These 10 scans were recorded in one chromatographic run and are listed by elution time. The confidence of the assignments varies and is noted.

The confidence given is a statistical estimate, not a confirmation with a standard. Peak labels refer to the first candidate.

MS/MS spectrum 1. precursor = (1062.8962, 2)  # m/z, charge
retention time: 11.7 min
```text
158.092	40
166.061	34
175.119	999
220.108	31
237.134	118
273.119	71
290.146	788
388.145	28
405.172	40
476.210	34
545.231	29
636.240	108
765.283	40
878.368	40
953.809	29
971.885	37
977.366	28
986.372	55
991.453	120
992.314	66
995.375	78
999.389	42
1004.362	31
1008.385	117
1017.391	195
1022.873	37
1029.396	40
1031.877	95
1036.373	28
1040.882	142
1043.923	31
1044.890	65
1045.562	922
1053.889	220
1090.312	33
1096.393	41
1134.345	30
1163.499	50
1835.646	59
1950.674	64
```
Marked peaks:
* 175.12 = y1 +R
* 290.15 = y2 +D
* 405.17 = y3 +D
* 476.21 = y4 +A
* 636.24 = y5 +C(+57.02)
* 765.28 = y6 +E
* 878.37 = y7 +L
* 991.45 = y8 +L
* 237.13 = b2 +VH
* 1134.35 = b9
* 1835.65 = b15
* 1950.67 = b16 +D
* 158.09 = y1-NH3
* 273.12 = y2-NH3
* 388.15 = y3-NH3
* 1004.36 = y16-H2O²⁺
* 1053.89 = precursor-H2O²⁺
Best hit: VHTEC(+57.02)C(+57.02)HGDLLEC(+57.02)ADDR plus a potassium ion in place of a proton (+37.956 Da), site not determined
ID confidence: 0.90

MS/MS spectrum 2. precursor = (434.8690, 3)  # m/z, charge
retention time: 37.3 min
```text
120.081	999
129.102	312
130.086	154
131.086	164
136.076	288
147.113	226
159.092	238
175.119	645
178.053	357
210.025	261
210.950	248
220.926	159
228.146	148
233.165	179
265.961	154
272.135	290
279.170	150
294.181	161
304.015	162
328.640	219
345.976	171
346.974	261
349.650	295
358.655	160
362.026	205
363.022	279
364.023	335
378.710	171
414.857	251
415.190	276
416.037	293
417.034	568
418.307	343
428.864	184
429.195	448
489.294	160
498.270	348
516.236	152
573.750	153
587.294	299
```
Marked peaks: none
Best hit: unidentified

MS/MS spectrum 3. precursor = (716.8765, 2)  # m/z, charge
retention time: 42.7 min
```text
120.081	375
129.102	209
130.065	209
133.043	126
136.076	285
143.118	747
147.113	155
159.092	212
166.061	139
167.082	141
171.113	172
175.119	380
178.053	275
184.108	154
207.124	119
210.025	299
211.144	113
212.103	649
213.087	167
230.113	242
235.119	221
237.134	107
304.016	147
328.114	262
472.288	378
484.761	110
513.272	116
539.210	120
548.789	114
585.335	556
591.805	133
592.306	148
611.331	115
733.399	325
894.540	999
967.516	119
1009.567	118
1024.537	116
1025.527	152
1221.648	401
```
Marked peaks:
* 175.12 = y1 +R
* 585.34 = y5
* 894.54 = y8 +PLV
* 1009.57 = y9 +D
* 1221.65 = y11 +PD
* 611.33 = y11²⁺
* 212.10 = b2 +PN
* 539.21 = b5 +PDD
* 184.11 = a2
* 328.11 = int(PDD)
Best hit: PNPDDPLVPEIAR
ID confidence: 0.90
Monoisotopic mass: 1431.7358 Da
Stretches of unproven order: P1-N2, P3-D4, P6-V8, P9-A12

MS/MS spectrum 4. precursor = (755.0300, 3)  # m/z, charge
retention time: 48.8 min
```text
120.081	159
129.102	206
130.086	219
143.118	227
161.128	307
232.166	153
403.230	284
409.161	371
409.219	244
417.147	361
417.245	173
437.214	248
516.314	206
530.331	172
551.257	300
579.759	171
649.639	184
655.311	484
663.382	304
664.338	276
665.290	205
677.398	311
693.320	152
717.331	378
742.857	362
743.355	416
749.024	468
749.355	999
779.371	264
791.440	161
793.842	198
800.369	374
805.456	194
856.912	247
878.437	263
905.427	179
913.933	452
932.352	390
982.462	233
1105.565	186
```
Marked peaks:
* 403.23 = y4
* 516.31 = y5 +I
* 663.38 = y6 +F
* 791.44 = y7 +Q
* 800.37 = y14²⁺
* 856.91 = y15²⁺ +I
* 913.93 = y16²⁺ +N
* 982.46 = y17²⁺ +H
* 655.31 = y17³⁺
* 717.33 = y19³⁺ +GE
* 437.21 = b4
* 551.26 = b5 +N
* 664.34 = b6 +I
* 129.10 = y1-H2O
* 130.09 = y1-NH3
* 905.43 = y16-NH3²⁺
* 143.12 = a2
* 409.22 = a4
* 749.02 = precursor-H2O³⁺
* 749.36 = precursor-NH3³⁺
* 120.08 = imm F
Best hit: LGEHNIEVLEGNEQFINAAK + a potassium ion in place of a proton (+37.956 Da) (site open)
ID confidence: 0.40

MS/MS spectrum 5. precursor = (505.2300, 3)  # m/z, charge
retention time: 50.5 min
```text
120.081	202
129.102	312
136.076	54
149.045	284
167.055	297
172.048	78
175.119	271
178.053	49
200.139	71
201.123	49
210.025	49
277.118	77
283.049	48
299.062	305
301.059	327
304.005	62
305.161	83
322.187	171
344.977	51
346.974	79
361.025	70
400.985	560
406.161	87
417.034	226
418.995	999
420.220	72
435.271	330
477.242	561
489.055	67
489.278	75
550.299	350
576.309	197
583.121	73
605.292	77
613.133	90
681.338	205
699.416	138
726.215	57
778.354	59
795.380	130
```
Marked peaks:
* 175.12 = y1 +R
* 420.22 = y4 +GST
* 477.24 = y5 +G
* 576.31 = y6 +V
* 613.13 = b5
* 726.22 = b6 +I
Best hit: SDIDEIVLVGGSTR, carrying an iron(III) ion in place of three protons (+52.911 Da) at an undetermined site
ID confidence: 0.40

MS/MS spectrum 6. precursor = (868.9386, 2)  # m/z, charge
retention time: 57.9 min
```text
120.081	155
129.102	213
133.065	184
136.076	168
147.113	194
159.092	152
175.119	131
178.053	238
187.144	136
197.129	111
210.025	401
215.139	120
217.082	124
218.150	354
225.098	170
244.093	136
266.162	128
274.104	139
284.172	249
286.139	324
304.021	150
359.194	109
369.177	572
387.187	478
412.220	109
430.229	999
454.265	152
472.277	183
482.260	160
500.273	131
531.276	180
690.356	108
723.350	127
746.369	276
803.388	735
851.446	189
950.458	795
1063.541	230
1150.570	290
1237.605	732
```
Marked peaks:
* 147.11 = y1 +K
* 218.15 = y2 +A
* 430.23 = y4 +PD
* 531.28 = y5 +T
* 746.37 = y8 +GGT
* 803.39 = y9 +G
* 950.46 = y10 +F
* 1063.54 = y11 +L
* 1150.57 = y12 +S
* 1237.61 = y13 +S
* 286.14 = b3 +LGN(+0.98)
* 387.19 = b4 +T
* 500.27 = b5 +I
* 129.10 = y1-H2O
* 412.22 = y4-H2O
* 369.18 = b4-H2O
* 482.26 = b5-H2O
* 359.19 = a4
* 472.28 = a5
* 187.14 = int(TI-CO)
* 197.13 = int(TI-H2O)
* 215.14 = int(TI)
* 217.08 = int(N(+0.98)T)
* 274.10 = int(GN(+0.98)T)
* 120.08 = imm F
Best hit: LGN(+0.98)TISSLFGGGTTPDAK
ID confidence: 0.95
Monoisotopic mass: 1735.8628 Da
Stretches of unproven order: L1-N3, G11-T13, P15-D16

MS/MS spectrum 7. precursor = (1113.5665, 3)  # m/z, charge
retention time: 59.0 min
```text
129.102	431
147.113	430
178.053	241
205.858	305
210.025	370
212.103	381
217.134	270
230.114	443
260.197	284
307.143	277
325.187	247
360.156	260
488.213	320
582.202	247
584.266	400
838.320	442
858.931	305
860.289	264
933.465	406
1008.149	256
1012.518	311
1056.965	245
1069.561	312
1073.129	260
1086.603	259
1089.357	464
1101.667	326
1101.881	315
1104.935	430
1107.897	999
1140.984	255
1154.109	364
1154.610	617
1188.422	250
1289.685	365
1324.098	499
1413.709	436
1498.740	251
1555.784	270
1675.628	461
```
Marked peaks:
* 147.11 = y1 +K
* 260.20 = y2 +L
* 933.47 = y9
* 1289.69 = y12 +DKL
* 858.93 = y16²⁺
* 1012.52 = y19²⁺ +HAV
* 1154.11 = y22²⁺ +GLI
* 1498.74 = y29²⁺
* 230.11 = b2 +QT
* 129.10 = y1-H2O
* 212.10 = b2-H2O
* 325.19 = b3-H2O
* 584.27 = b6-NH3
* 1107.90 = precursor-NH3³⁺
* 1154.61 = y22²⁺ M+1
Best hit: QTIGNSC(+57.02)GTIGLIHAVANNQDKLGFED(-18.01)GSVLK
ID confidence: 0.15
Alternative assignments: QTIGNSC(+57.02)GTIGLIHAVANNQDKLGFEDGS(-18.01)VLK (confidence 0.10); QTIGNSC(+57.02)GTIGLIHAVANNQDKLGFE(-18.01)DGSVLK (confidence 0.10)
Too few site-determining ions to place the modification firmly.

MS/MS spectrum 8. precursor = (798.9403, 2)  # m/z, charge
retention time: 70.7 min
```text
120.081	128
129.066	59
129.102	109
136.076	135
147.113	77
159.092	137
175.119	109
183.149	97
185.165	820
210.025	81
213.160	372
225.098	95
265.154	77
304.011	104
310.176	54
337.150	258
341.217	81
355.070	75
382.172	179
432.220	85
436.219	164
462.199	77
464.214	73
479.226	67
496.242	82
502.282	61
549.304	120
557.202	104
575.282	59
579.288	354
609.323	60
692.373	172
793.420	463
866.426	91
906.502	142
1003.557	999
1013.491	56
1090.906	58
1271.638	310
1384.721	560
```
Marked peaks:
* 175.12 = y1 +R
* 432.22 = y3 +QE
* 579.29 = y4 +F
* 692.37 = y5 +I
* 793.42 = y6 +T
* 906.50 = y7 +I
* 1003.56 = y8 +P
* 502.28 = y8²⁺
* 1271.64 = y11 +N(-17.03)GN
* 1384.72 = y12 +I
* 213.16 = b2 +LV
* 185.17 = a2
* 310.18 = int(VIN(-17.03))
* 382.17 = int(IN(-17.03)GN)
* 120.08 = imm F
Best hit: LVIN(-17.03)GNPITIFQER
ID confidence: 0.35
Alternative assignments: LVINGN(-17.03)PITIFQER (confidence 0.35)
Too few site-determining ions to place the modification firmly.

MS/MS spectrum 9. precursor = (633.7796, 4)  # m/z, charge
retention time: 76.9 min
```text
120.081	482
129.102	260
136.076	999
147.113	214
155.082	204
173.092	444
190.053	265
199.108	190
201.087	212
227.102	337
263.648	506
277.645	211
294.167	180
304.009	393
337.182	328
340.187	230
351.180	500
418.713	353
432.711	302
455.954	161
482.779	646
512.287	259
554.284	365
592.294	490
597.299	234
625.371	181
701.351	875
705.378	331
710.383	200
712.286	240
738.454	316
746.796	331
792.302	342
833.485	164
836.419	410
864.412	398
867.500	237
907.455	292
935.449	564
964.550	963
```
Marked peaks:
* 147.11 = y1 +K
* 592.29 = y6
* 705.38 = y7 +L
* 836.42 = y8 +M
* 418.71 = y8²⁺
* 201.09 = b2 +AE
* 129.10 = y1-H2O
* 173.09 = a2
Best hit: AEGSDVANAVLDGADC(+57.02)IMLSGETAK with a calcium ion in place of two protons (+37.947 Da); the site is not settled
ID confidence: 0.40

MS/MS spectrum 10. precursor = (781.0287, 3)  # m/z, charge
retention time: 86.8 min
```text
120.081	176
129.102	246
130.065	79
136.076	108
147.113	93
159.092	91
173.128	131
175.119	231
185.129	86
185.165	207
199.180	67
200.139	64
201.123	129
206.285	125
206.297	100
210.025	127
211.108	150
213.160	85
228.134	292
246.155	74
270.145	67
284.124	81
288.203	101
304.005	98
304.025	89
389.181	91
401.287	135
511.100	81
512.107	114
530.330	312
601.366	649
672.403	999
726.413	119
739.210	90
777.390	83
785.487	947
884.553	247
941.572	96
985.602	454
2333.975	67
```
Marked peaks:
* 175.12 = y1 +R
* 288.20 = y2 +L
* 401.29 = y3 +L
* 530.33 = y4 +E
* 601.37 = y5 +A
* 672.40 = y6 +A
* 785.49 = y7 +L
* 884.55 = y8 +V
* 985.60 = y9 +T
* 228.13 = b2 +VQ
* 511.10 = b4 +DD(+52.91)
* 739.21 = b6 +EV
* 211.11 = b2-NH3
* 200.14 = a2
* 173.13 = int(VT-CO)
* 185.13 = int(LA)
* 185.17 = int(VL-CO)
* 201.12 = int(VT)
* 213.16 = int(VL)
Best hit: VQDDEVGDGTTSVTVLAAELLR, carrying an iron(III) ion in place of three protons (+52.911 Da) at an undetermined site
ID confidence: 0.90

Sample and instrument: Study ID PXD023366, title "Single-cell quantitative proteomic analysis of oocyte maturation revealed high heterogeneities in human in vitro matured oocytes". This one is from Homo sapiens. Single-cell label-free proteomics compared human oocytes at the germinal vesicle (immature) stage with metaphase II oocytes matured in vitro or in vivo, to describe protein changes during maturation and heterogeneity of in vitro matured oocytes. Several oocytes were often taken from the same donor. Recorded for this sample: material: oocyte (single cell); time: metaphase II; treatment: in vivo maturation. Protease: trypsin. Recorded with HCD fragmentation (instrument: Q Exactive HF).